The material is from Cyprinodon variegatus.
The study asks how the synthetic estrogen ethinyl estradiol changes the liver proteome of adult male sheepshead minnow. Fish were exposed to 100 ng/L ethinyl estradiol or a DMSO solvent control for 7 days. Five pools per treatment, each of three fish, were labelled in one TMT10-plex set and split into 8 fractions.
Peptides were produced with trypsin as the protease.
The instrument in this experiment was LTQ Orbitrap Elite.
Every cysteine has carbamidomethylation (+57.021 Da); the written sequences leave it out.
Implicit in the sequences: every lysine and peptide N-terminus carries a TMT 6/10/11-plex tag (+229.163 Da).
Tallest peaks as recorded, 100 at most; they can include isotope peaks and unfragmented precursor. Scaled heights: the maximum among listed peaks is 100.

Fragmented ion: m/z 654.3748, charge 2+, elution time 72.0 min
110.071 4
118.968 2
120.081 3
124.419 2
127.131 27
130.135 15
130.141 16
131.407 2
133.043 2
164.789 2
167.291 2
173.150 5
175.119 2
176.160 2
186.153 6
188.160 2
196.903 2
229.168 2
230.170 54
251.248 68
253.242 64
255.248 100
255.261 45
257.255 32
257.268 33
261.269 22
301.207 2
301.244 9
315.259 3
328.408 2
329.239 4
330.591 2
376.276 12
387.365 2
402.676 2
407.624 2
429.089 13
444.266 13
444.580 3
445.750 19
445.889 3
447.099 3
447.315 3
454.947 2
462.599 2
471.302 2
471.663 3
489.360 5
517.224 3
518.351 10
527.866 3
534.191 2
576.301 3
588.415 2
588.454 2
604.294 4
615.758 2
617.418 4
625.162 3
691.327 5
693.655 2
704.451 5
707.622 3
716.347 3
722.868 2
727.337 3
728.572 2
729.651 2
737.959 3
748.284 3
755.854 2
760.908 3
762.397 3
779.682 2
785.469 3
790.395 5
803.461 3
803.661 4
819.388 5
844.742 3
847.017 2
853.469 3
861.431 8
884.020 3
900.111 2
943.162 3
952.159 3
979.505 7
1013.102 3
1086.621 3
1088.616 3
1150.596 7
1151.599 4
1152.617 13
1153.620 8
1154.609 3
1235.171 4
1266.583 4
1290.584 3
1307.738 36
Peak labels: whole tag at 230.170, precursor at 1307.738, reporter at 127.131, reporter at 130.141, reporter at 130.135, b2 at 444.266, y1 at 376.276, y3 at 518.351, a1 at 301.244, b6 at 861.431, y7 at 979.505, y5 at 704.451, b5 at 790.395, b4 at 691.327, b3 at 604.294, y4 at 617.418, b1 at 329.239, a5 at 762.397, a3 at 576.301, y2 at 447.315, imm(C(cam)) at 133.043
Assignment: VN[+0.9840]CSVAAK, probability 0.90
Formula: C50[13C]8H100N12[15N]2O17S; Cleavages seen: 7 of 7; Order not shown by the fragments: none